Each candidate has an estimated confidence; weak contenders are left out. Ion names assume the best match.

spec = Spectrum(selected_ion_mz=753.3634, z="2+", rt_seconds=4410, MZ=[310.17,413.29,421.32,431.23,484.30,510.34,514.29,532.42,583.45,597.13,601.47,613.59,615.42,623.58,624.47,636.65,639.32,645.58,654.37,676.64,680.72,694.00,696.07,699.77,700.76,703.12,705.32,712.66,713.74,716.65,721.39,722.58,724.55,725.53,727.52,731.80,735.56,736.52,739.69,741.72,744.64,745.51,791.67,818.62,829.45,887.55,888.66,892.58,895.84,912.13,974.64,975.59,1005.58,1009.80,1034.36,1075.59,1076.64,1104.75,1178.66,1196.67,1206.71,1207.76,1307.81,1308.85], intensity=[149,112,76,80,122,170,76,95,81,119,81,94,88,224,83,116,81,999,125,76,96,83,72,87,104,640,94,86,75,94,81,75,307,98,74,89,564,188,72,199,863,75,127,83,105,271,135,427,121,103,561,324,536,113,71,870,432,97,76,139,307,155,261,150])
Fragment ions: 310.17 -> y(2), 510.34 -> y(4), 623.58 -> y(5), 724.55 -> y(6), 887.55 -> y(7), 974.64 -> y(8), 1075.59 -> y(9), 1206.71 -> y(10), 1307.81 -> y(11), 654.37 -> y(11) 2+, 703.12 -> y(12) 2+, 431.23 -> b(4), 532.42 -> b(5), 1196.67 -> b(11), 421.32 -> y(3)-H2O, 645.58 -> y(11)-H2O 2+, 413.29 -> b(4)-H2O, 514.29 -> b(5)-H2O, 601.47 -> b(6)-H2O, 1178.66 -> b(11)-H2O, 744.64 -> precursor-H2O 2+, 624.47 -> y(5) 13C, 725.53 -> y(6) 13C, 888.66 -> y(7) 13C, 975.59 -> y(8) 13C, 1076.64 -> y(9) 13C, 1207.76 -> y(10) 13C, 1308.85 -> y(11) 13C
Top hit: TPTMTSYTLAEYK
Match probability: 0.50
Lower-ranked matches: TPTMTSYTIAEYK (0.50)
The I/L forms fit the peaks equally well.
Observed mass: 1504.712 Da

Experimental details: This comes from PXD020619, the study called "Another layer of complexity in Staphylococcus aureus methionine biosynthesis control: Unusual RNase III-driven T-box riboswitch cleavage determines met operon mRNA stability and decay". Sample origin: Staphylococcus aureus subsp. aureus str. Newman. Enzyme: trypsin. Note that fragmentation was by CID. Fragments were measured at unit resolution, so match them within 0.5 m/z.